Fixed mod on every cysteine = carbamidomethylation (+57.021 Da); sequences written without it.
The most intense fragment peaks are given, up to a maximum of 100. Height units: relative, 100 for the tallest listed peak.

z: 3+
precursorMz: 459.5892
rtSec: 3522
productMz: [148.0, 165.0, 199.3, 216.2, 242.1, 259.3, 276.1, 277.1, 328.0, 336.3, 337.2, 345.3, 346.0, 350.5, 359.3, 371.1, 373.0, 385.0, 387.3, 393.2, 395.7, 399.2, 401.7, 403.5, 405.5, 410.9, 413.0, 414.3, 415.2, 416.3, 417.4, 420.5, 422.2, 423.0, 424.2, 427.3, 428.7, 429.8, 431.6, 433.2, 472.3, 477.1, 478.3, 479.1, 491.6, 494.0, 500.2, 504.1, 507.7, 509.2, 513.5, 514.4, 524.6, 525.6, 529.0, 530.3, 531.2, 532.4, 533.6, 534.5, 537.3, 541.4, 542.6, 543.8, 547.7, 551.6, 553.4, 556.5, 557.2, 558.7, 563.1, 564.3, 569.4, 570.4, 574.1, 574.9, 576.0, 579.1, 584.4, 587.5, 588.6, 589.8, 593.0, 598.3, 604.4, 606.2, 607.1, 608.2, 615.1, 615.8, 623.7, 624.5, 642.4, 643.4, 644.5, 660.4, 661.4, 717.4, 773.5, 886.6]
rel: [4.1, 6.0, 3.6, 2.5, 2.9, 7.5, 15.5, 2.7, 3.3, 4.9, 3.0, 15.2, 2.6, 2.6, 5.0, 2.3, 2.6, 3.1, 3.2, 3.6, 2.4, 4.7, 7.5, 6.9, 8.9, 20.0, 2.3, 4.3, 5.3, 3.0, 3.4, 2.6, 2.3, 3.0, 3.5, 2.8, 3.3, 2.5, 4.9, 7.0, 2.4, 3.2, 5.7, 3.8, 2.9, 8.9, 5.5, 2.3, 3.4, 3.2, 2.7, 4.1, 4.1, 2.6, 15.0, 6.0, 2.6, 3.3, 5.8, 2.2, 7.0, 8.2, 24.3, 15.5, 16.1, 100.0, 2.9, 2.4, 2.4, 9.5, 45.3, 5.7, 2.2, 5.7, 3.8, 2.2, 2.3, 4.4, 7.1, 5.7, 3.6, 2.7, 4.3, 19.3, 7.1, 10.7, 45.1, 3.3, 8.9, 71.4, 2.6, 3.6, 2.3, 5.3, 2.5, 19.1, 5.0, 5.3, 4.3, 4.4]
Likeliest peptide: FQSKLLIRENE - 99%
Mods: none
Calculated mass: 1375.7460 Da
Precursor mass error: -0.1 ppm
Bond coverage: 6 of 10
Protein match: Uncharacterized protein C713.09 (SPBC713.09, Q9C1W6)
Protein positions: 208-218
Fragment matches: y5 at 660.4 | y6 at 773.5 | y7 at 886.6 | y9²⁺ at 551.6 | b2 at 276.1 | b5 at 604.4 | b6 at 717.4 | b8²⁺ at 494.0 | b9²⁺ at 558.7 | y9-H2O²⁺ at 542.6 | b3-H2O at 345.3 | y10³⁺ or b10³⁺ at 410.9 | y10²⁺ or b10²⁺ at 615.8 | y5+i at 661.4

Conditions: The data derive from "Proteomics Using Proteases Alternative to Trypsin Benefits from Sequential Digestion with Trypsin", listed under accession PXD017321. The analysed material came from Schizosaccharomyces pombe OY26. Recorded for this sample: strain: oy26; material: whole cell lysate; extract: in-gel digest with GluC. Cleaved with Glu-C. Instrument: LTQ Orbitrap Elite; fragmentation: CID. Fragment masses are of low resolution, good to about 0.5 m/z.